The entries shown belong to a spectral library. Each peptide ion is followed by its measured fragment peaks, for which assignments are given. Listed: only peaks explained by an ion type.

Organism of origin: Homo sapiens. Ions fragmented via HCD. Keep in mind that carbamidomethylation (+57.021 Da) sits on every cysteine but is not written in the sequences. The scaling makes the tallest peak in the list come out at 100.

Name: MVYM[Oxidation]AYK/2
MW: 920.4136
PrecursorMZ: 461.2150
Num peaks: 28
129.102 17 y1-H2O+
130.087 10 y1-NH3+
136.076 18 Y immonium
147.113 17 y1+
203.122 100 a2+
207.113 2 int. AY-CO
231.116 15 b2+
235.107 2 int. AY
235.145 2 int. VY-CO
263.140 3 int. VY
292.166 3 y2-H2O+
310.176 21 y2+
311.106 8 int. YM[Oxidation]
381.214 24 y3+
382.144 16 int. YM[Oxidation]A
394.181 3 b3+
410.178 5 int. VYM[Oxidation]
429.215 17 p-CH4SO++
464.251 5 y4-CH4SO+
481.210 5 int. VYM[Oxidation]A
528.250 9 y4+
545.205 3 int. YM[Oxidation]AY
548.252 4 b5-CH4SO+
627.315 42 y5-CH4SO+
691.312 64 y5+
711.322 2 b6-CH4SO+
726.384 15 y6-CH4SO+
790.380 25 y6+
Est. probability: 0.95

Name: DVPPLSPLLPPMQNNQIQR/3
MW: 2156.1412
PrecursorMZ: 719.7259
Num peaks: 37
157.097 9 int. SP-CO
167.081 3 int. SP-H2O
173.128 5 int. LS-CO
175.120 13 y1+
183.149 4 int. PL-CO
185.092 4 int. SP
187.108 17 a2+
195.113 2 int. PP
201.106 3 int. PM-CO
201.123 2 int. LS
211.144 5 int. PL
215.103 4 b2+
229.100 4 int. PM
280.167 2 int. PLS-H2O
286.150 3 y2-NH3+
298.176 4 int. PLS
303.178 12 y2+
308.196 11 int. PPL
326.153 4 int. PPM
395.229 17 int. PPLS
416.261 7 y3+
454.212 7 int. PPMQ
527.293 2 y4-NH3+
544.320 6 y4+
556.270 5 y9-NH3++
564.782 16 y9++
604.797 13 y10-NH3++
609.322 2 b6+
613.309 100 y10++
658.362 8 y5+
772.407 17 y6+
883.439 6 y7-NH3+
900.463 16 y7+
932.541 4 b9+
1031.503 7 y8+
1128.563 17 y9+
1225.612 10 y10+
Est. probability: 0.90

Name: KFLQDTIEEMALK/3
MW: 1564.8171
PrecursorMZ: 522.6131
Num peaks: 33
101.072 6 Q immonium
102.056 24 E immonium
104.053 11 M immonium
120.081 59 F immonium
129.103 43 y1-H2O+
130.087 19 y1-NH3+
147.113 37 y1+
260.197 30 y2+
276.170 6 b2+
331.234 24 y3+
332.127 9 int. EMA
357.178 6 int. LQD
367.198 9 b6++
371.245 5 b3-H2O+
372.123 20 int. EEM-H2O
389.255 15 b3+
390.132 10 int. EEM
461.171 18 int. EEMA
462.275 24 y4+
500.288 7 b4-NH3+
517.314 12 b4+
573.305 7 y5-H2O+
591.317 28 y5+
614.332 8 b5-H2O+
632.340 30 b5+
702.349 22 y6-H2O+
705.392 6 a6+
715.374 25 b6-H2O+
716.367 16 b6-NH3+
720.360 100 y6+
733.388 40 b6+
833.444 20 y7+
846.472 6 b7+
Est. probability: 0.99